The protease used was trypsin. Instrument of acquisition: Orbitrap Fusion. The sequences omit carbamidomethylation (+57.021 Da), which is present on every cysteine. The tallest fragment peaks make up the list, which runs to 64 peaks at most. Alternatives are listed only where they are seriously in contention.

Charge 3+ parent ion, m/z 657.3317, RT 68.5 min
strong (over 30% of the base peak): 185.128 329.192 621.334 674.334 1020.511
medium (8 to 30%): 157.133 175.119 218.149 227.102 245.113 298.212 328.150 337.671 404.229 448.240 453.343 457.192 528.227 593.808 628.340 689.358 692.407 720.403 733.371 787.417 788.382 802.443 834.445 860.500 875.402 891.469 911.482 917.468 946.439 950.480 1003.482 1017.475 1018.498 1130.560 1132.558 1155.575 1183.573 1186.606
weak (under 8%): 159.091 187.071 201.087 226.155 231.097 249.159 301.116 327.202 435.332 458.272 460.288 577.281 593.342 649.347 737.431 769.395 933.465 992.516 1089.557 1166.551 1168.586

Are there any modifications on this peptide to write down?
No.

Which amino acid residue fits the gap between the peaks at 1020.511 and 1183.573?
The distance between the peaks is 163.062, which fits the residue mass of tyrosine (Y), 163.063.

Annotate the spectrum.
218.149: y2 | 301.116: NGE internal | 328.150: PET internal | 337.671: y6(2+) | 448.240: y4 | 457.192: PETE internal | 458.272: b4 | 528.227: PETEA internal | 577.281: y5 | 593.342: a5 | 621.334: b5 | 674.334: y6 | 692.407: a6 | 720.403: b6 | 787.417: y7 | 834.445: b7 | 891.469: b8 | 950.480: y8 | 992.516: a9 | 1003.482: b9-NH3 | 1020.511: b9 | 1155.575: a10 | 1166.551: b10-NH3 | 1183.573: b10

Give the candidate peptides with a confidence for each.
TRTVYVNGEYLPETEAK
Confidence: very high
Other contenders: none close
Probable second peptide in the scan: AIIAASCGLEPGR, 2+, precursor 657.84. Ions: 175.119: y1 | 185.128: b2 | 298.212: b3 | 329.192: y3 | 628.340: y6 | 875.402: y8 | 946.439: y9 | 1017.475: y10 | 1130.560: y11